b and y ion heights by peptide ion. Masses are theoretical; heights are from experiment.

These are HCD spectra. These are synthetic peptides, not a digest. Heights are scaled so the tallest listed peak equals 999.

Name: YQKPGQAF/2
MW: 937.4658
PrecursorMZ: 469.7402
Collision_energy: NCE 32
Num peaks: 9
166.086 999 y1
237.123 220 y2
292.129 360 b2
365.182 70 y3
420.224 60 b3
519.256 659 y5
647.351 929 y6
773.394 80 b7
775.410 150 y7

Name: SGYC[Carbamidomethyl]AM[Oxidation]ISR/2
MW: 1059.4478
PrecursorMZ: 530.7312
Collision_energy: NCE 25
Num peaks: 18
145.061 80 b2
175.119 80 y1
262.151 230 y2
308.124 260 b3
375.235 160 y3
377.173 290 y6++
458.704 769 y7++
468.155 120 b4
487.215 100 y8++
522.270 260 y4
539.192 50 b5
593.308 719 y5
686.227 50 b6
753.338 999 y6
799.311 40 b7
886.343 10 b8
916.402 100 y7
973.423 30 y8

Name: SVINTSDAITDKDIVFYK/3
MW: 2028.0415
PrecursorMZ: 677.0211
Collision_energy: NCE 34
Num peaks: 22
147.113 699 y1
187.108 999 b2
300.192 83 b3
310.176 616 y2
457.245 566 y3
556.313 216 y4
564.800 117 y9++
621.342 100 y10++
656.861 117 y11++
669.397 183 y5
714.374 117 y12++
757.891 333 y13++
784.424 200 y6
808.414 450 y14++
865.436 483 y15++
912.519 150 y7
921.978 266 y16++
1027.546 166 y8
1128.594 649 y9
1241.678 166 y10
1312.715 117 y11
1514.774 133 y13

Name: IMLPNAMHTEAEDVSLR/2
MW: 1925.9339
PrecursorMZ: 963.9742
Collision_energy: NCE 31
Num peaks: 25
175.119 140 y1
245.132 569 b2
288.203 50 y2
358.216 80 b3
375.235 90 y3
474.303 380 y4
569.773 60 b10++
578.783 140 y10++
589.330 110 y5
640.349 50 b6
679.822 100 y12++
736.844 50 y13++
776.860 150 b14++
785.370 999 y14++
789.410 150 y7
841.912 240 y15++
907.432 60 y16++
918.453 220 y8
1019.500 420 y9
1138.538 70 b10
1156.559 579 y10
1287.600 310 y11
1358.637 190 y12
1472.680 110 y13
1569.733 500 y14

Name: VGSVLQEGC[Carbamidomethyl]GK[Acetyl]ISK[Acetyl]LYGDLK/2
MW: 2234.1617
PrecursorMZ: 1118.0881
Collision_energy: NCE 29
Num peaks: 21
147.113 240 y1
157.097 60 b2
244.129 589 b3
260.197 659 y2
343.198 260 b4
375.224 190 y3
432.245 809 y4
456.282 190 b5
584.340 180 b6
595.309 919 y5
708.393 629 y6
713.383 170 b7
878.498 320 y7
930.435 130 b9
965.530 999 y8
1078.614 420 y9
1157.562 60 b11
1305.741 270 y11
1465.772 70 y12
1522.793 310 y13
1651.836 70 y14

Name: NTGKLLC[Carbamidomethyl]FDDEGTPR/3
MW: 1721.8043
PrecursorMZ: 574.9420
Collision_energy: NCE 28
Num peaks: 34
175.119 60 y1
216.098 310 b2
272.172 320 y2
273.119 10 b3
314.195 20 b6++
337.659 30 y6++
373.219 100 y3
394.210 50 b7++
395.172 20 y7++
401.214 30 b4
430.241 999 y4
467.744 10 b8++
468.707 60 y8++
514.298 60 b5
525.258 30 b9++
548.722 190 y9++
559.283 589 y5
582.771 20 b10++
605.264 20 y10++
627.382 180 b6
661.806 10 y11++
674.310 839 y6
725.853 50 y12++
754.364 939 y13++
787.413 190 b7
789.337 749 y7
804.888 250 y14++
934.482 30 b8
936.406 400 y8
1049.508 30 b9
1096.436 150 y9
1164.535 20 b10
1209.521 80 y10
1322.604 50 y11

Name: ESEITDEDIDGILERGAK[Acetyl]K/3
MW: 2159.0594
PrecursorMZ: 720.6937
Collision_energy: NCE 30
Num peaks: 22
147.113 50 y1
217.082 90 b2
317.218 50 y2
346.124 170 b3
445.277 10 y4
459.209 30 b4
507.309 70 y9++
564.822 50 y10++
601.378 30 y5
621.364 100 y11++
678.878 130 y12++
730.421 40 y6
743.399 210 y13++
800.912 410 y14++
843.505 70 y7
851.436 999 y15++
907.978 180 y16++
972.500 80 y17++
1013.610 110 y9
1016.016 30 y18++
1128.637 90 y10
1241.721 20 y11

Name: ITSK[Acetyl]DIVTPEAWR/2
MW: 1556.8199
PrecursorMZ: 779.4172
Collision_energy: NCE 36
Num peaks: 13
175.119 190 y1
215.139 160 b2
361.198 70 y2
432.235 260 y3
587.304 160 b5
658.331 729 y5
759.378 719 y6
858.447 999 y7
971.531 619 y8
1086.558 809 y9
1256.663 150 y10
1343.695 240 y11
1444.743 40 y12

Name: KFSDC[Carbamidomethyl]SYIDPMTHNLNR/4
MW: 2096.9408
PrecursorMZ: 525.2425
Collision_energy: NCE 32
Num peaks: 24
175.119 50 y1
276.171 20 b2
289.162 30 y2
327.178 60 y5++
328.168 80 y8+++
363.203 20 b3
377.701 110 y6++
402.246 30 y3
443.222 90 y7++
478.230 80 b4
491.748 999 y8++
516.289 120 y4
549.261 310 y9++
605.803 130 y10++
638.260 50 b5
653.348 150 y5
687.335 40 y11++
725.292 180 b6
730.851 20 y12++
754.395 190 y6
885.436 60 y7
888.356 110 b7
982.489 80 y8
1097.516 20 y9

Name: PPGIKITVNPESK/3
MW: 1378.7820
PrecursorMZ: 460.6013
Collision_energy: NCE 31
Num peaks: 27
147.113 460 y1
195.113 10 b2
230.624 40 y4++
234.145 480 y2
252.134 20 b3
303.702 40 b6++
354.226 50 b7++
363.187 60 y3
365.218 110 b4
387.703 20 y7++
403.760 30 b8++
460.240 909 y4
460.782 180 b9++
493.313 200 b5
508.293 90 y9++
564.835 30 y10++
573.830 70 b11++
574.283 330 y5
593.346 150 y11++
641.872 999 y12++
673.352 200 y6
707.445 40 b7
774.399 350 y7
806.513 40 b8
887.483 150 y8
920.556 60 b9
1015.578 60 y9

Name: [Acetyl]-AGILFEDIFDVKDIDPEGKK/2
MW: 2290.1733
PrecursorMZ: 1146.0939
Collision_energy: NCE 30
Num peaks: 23
147.113 40 y1
171.076 20 b2
275.208 40 y2
284.160 999 b3
332.229 160 y3
397.245 749 b4
461.272 20 y4
544.313 190 b5
558.325 889 y5
673.352 140 y6
752.406 20 y13++
786.436 70 y7
788.383 60 b7
809.922 10 y14++
874.441 10 y15++
901.463 120 y8
947.975 20 y16++
1029.557 80 y9
1128.626 100 y10
1243.653 50 y11
1390.721 70 y12
1503.805 20 y13
1618.832 20 y14

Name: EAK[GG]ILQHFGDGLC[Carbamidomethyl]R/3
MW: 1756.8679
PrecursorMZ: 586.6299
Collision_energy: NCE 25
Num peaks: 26
175.119 30 y1
201.087 50 b2
335.150 20 y2
412.690 40 y7++
443.225 180 b3
448.234 20 y3
467.759 30 b7++
481.219 420 y8++
505.255 200 y4
541.293 20 b8++
545.248 220 y9++
569.804 20 b9++
601.790 979 y10++
620.282 90 y5
627.317 20 b10++
658.332 999 y11++
669.393 20 b5
677.304 539 y6
779.401 410 y12++
797.452 30 b6
814.920 60 y13++
824.372 350 y7
934.510 10 b7
961.431 110 y8
1089.489 30 y9
1202.573 10 y10